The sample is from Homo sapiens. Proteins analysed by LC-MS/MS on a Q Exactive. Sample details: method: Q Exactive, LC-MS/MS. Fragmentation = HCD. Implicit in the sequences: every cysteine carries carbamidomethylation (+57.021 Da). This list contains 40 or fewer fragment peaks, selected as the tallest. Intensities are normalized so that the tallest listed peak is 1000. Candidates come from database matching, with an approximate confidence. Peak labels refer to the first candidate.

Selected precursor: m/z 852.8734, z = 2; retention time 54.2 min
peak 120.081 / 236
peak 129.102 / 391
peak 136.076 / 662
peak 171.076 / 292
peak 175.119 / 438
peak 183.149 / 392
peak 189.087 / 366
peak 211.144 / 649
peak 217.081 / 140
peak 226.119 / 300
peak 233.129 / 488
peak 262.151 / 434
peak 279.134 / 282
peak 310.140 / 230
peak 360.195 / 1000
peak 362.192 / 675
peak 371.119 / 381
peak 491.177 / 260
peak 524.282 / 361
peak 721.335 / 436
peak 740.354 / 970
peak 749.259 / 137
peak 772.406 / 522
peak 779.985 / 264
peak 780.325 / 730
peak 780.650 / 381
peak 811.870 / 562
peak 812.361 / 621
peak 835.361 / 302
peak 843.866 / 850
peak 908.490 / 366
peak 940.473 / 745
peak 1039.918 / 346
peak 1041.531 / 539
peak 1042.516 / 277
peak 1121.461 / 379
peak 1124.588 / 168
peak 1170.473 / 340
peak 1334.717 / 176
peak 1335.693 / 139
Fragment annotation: imm Y at 136.076 | y1 at 175.119 | y2 at 262.151 | b4-NH3 at 371.119 | y4 at 524.282 | y6 at 740.354 | y14-NH3++ at 780.325 | precursor-H2O++ at 843.866 | y8 at 940.473 | y9 at 1041.531
Putative peptide: QSGDEM[Oxidation]TSLSEYVSR - 90%
Modified residues: oxidation on M6
Elemental formula: C68H109N19O30S
Calculated mass: 1703.7308 Da
Explained intensity: 35%
Bonds covered: 6 of 14
Order not shown by the fragments: Q1-M6, S8-L9, S10-E11, Y12-V13